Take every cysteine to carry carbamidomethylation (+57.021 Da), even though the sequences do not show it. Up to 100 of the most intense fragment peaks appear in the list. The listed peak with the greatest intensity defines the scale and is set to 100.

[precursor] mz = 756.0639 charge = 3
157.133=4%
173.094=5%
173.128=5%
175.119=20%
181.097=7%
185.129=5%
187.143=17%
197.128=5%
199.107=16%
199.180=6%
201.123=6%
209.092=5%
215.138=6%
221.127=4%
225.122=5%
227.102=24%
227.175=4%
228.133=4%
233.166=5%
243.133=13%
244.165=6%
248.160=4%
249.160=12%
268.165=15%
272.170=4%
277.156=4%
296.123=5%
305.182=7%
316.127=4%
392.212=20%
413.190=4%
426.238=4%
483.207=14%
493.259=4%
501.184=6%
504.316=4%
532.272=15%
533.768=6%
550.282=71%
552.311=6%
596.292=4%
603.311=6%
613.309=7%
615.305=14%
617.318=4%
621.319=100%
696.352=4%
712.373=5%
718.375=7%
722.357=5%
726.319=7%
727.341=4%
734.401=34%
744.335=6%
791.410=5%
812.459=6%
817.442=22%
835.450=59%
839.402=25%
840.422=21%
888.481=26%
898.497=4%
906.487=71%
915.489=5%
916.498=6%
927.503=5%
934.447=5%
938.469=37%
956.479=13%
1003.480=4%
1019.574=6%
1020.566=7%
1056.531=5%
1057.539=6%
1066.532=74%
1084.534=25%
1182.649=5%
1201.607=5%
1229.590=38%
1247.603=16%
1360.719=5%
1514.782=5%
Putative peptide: (ac)-TTSFQHLVQYLATIAGTSGTK 85%
Chemical formula: C101H160N26O33; Calculated mass: 2265.1641 Da; Protein: Unconventional myosin-XVIIIa (Myo18a, Q9JMH9); Residues: 505-525; Organism: Mus musculus; Residues the ladder does not order: T1-H6, L7-V8, T20-K21
Matched peaks: [(157.13, "int. LA-CO"), (185.13, "int. LA"), (187.14, "int. TI-CO"), (197.13, "int. TI-H2O"), (215.14, "int. TI"), (227.10, "b2-H2O"), (228.13, "int. VQ"), (248.16, "y2"), (249.16, "int. YL-CO"), (277.16, "int. YL"), (305.18, "y3"), (392.21, "y4"), (413.19, "int. FQH"), (493.26, "y5"), (532.27, "y6-H2O"), (533.77, "b9-H2O(2+)"), (550.28, "y6"), (603.31, "y7-H2O"), (615.31, "b10-H2O(2+)"), (621.32, "y7"), (726.32, "b6-H2O"), (734.40, "y8"), (744.34, "b6"), (817.44, "y9-H2O"), (835.45, "y9"), (839.40, "b7-H2O"), (888.48, "y10-H2O"), (906.49, "y10"), (938.47, "b8-H2O"), (956.48, "b8"), (1019.57, "y11"), (1066.53, "b9-H2O"), (1084.53, "b9"), (1182.65, "y12"), (1229.59, "b10-H2O"), (1247.60, "b10"), (1514.78, "b13-H2O")]

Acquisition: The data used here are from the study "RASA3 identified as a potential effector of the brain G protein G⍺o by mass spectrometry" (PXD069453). Source organism: Mus musculus. Sample details: material: whole brain lysate immunoprecipitate; treatment: anti-Gαo IP, GDP; dose: 100 µM nucleotide; extract: gel plug in-gel tryptic digest. Cleaved with trypsin. The peptides were measured on Q Exactive Plus.